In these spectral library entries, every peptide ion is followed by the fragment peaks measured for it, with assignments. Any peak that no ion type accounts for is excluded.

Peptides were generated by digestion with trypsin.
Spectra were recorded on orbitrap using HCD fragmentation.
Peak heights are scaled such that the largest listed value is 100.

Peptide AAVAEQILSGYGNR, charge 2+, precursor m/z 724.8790
101.071 12 imm(Q)
102.055 9 imm(E)
115.087 10 a2
136.075 9 imm(Y)
143.081 32 b2
143.117 7 int. AV-CO
171.113 35 int. AV
175.118 24 y1
201.087 12 int. AE
201.123 11 int. LS
240.099 8 int. EQ-H2O
242.149 85 b3
258.107 15 int. EQ
313.187 34 b4
329.145 33 int. AEQ
442.224 14 b5
566.267 40 y5
570.283 13 b6
653.303 74 y6
766.378 100 y7
879.467 65 y8
1007.523 57 y9
1136.563 51 y10
1207.605 58 y11
ID confidence: very high

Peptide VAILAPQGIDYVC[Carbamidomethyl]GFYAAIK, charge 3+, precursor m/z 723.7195
120.080 22 imm(F)
129.102 5 y1-H2O
130.086 5 y1-NH3
133.043 21 imm(C(cam))
136.075 100 imm(Y)
143.118 16 a2
147.112 25 y1
157.133 5 int. AI-CO
171.112 39 b2
185.128 7 int. AI
226.118 31 int. PQ
227.175 5 int. IL
251.102 7 int. DY-CO
260.197 8 y2
279.098 4 int. DY
283.140 18 int. PQG
284.196 42 b3
298.212 11 int. AIL
331.233 13 y3
354.177 5 int. APQG
365.126 13 int. C[Carbamidomethyl]GF
368.159 5 int. GFY
369.248 15 int. AILA
396.223 13 int. PQGI
397.279 8 b4
465.231 7 y8(2+)
468.316 14 b5
511.248 48 int. PQGID
565.332 5 y5
674.311 4 int. PQGIDY
750.444 6 b8
769.427 26 y7
851.410 4 y15(2+)
851.914 5 y15(2+) isotope
929.451 58 y8
1028.510 17 y9
1306.608 6 y11
ID confidence: very high

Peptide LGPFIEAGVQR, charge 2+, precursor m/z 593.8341
120.081 13 imm(F)
127.087 7 int. GP-CO
143.119 4 a2
155.082 12 int. GP
171.113 8 b2
173.093 5 int. EA-CO
175.119 9 y1
201.087 10 int. EA
217.134 44 int. PF-CO
245.129 34 int. PF
268.167 10 b3
302.149 16 int. GPF
358.214 8 int. PFI
387.242 24 a4
415.234 11 b4
459.269 23 y4
487.258 5 int. PFIE
508.781 43 y9(2+)
530.305 46 y5
537.291 7 y10(2+)
659.347 100 y6
772.431 81 y7
919.499 38 y8
1016.559 11 y9
1073.578 14 y10
ID confidence: very high